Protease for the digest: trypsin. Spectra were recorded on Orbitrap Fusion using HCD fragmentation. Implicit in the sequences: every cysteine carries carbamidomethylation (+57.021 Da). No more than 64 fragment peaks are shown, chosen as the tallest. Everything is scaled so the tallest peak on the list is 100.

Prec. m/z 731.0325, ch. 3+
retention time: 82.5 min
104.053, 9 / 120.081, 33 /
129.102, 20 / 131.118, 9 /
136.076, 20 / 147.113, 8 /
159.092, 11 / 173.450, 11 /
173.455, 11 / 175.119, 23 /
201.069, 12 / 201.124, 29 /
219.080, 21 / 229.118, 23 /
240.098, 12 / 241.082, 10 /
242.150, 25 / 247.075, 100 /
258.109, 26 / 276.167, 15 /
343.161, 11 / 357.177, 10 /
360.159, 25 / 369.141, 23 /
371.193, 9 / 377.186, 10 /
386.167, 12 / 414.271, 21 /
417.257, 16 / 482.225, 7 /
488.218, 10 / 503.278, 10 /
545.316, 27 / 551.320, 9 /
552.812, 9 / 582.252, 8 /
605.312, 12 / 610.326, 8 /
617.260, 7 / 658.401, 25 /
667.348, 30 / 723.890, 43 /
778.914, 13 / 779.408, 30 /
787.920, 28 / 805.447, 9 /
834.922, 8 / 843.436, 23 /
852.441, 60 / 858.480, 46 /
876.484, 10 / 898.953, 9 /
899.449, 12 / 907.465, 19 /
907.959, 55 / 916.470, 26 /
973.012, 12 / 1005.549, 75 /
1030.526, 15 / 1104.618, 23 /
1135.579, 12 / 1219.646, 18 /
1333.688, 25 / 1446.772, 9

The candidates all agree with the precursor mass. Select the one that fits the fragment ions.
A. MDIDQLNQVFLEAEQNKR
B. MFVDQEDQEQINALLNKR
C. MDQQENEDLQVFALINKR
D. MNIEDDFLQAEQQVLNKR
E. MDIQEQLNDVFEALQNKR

The answer is E.

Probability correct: 99%
Peaks accounted for: 104.053 -> imm M, 120.081 -> imm F, 175.119 -> y1, 201.124 -> int. DI-CO, 219.080 -> a2, 229.118 -> int. DI, 240.098 -> int. QE-H2O, 242.150 -> int. IQ, 247.075 -> b2, 258.109 -> int. QE, 343.161 -> int. LND, 357.177 -> int. DIQ, 360.159 -> b3, 371.193 -> int. IQE, 386.167 -> int. QEQ, 417.257 -> y3, 488.218 -> b4, 503.278 -> y8(2+), 545.316 -> y4, 552.812 -> y9(2+), 610.326 -> y10(2+), 617.260 -> b5, 658.401 -> y5, 667.348 -> y11(2+), 723.890 -> y12(2+), 778.914 -> y13-H2O(2+), 779.408 -> y13-NH3(2+), 787.920 -> y13(2+), 843.436 -> y14-H2O(2+), 852.441 -> y14(2+), 858.480 -> y7, 907.465 -> y15-H2O(2+), 907.959 -> y15-NH3(2+), 916.470 -> y15(2+), 973.012 -> y16(2+), 1005.549 -> y8, 1030.526 -> y17(2+), 1104.618 -> y9, 1219.646 -> y10, 1333.688 -> y11, 1446.772 -> y12